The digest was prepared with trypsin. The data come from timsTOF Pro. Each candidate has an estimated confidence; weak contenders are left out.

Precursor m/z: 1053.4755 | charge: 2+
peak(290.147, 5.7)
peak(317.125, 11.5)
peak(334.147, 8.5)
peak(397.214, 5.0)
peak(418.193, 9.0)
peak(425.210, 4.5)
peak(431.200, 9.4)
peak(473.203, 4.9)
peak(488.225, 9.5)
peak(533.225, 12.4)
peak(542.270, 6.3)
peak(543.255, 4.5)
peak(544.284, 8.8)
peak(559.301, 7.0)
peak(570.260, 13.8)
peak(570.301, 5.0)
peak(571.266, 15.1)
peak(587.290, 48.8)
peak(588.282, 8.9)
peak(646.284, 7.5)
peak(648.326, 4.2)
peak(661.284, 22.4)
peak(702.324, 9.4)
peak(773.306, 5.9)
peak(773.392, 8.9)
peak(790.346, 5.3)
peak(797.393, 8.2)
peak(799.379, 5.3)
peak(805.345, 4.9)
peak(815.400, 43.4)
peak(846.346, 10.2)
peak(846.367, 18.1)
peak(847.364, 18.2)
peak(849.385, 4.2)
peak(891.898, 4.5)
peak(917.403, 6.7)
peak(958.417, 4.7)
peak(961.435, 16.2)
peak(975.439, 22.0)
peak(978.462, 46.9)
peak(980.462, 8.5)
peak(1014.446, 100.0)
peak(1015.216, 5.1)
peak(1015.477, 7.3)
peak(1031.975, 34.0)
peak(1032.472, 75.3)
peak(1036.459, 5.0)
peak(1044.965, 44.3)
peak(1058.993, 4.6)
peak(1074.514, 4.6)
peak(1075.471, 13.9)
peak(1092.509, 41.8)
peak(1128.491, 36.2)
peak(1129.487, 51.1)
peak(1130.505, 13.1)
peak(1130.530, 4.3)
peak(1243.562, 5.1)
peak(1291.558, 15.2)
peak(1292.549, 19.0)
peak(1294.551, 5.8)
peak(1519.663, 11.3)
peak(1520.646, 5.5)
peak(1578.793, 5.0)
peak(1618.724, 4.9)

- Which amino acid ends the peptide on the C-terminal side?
  Arginine, R.

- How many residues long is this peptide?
  The peptide has 18 residues.

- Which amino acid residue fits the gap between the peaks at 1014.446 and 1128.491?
  The two peaks differ by 114.045; this matches asparagine (N), residue mass 114.043.

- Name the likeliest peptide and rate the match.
  GVC[Carbamidomethyl]K[Carbamyl]VDLYNPAGQQDQDR
How sure: good
Other contenders: n/a

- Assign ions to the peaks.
  290.15 -> y2, 317.13 -> b3, 418.19 -> y3, 431.20 -> int(VC[Carbamidomethyl]K[Carbamyl]), 488.23 -> b4, 533.23 -> y4, 559.30 -> a5, 570.26 -> b5-NH3, 587.29 -> b5, 646.28 -> y11++, 661.28 -> y5, 702.32 -> b6, 797.39 -> b7-H2O, 815.40 -> b7, 846.37 -> y7, 847.36 -> y7 isotope, 917.40 -> y8, 961.44 -> b8-NH3, 975.44 -> y16++, 978.46 -> b8, 1014.45 -> y9, 1044.97 -> precursor-NH3++, 1074.51 -> b9-H2O, 1075.47 -> b9-NH3, 1092.51 -> b9, 1128.49 -> y10, 1243.56 -> b11-NH3, 1291.56 -> y11, 1519.66 -> y13, 1618.72 -> y14

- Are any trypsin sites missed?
  It has none.

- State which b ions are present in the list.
  b3, b4, b5, b6, b7, b8 and b9.

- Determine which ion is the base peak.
  m/z 1014.446 = y9; the last 9 residues (PAGQQDQDR), charge 1+.

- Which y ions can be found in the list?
  y2, y3, y4, y5, y7, y8, y9, y10, y11, y13, y14 and y16.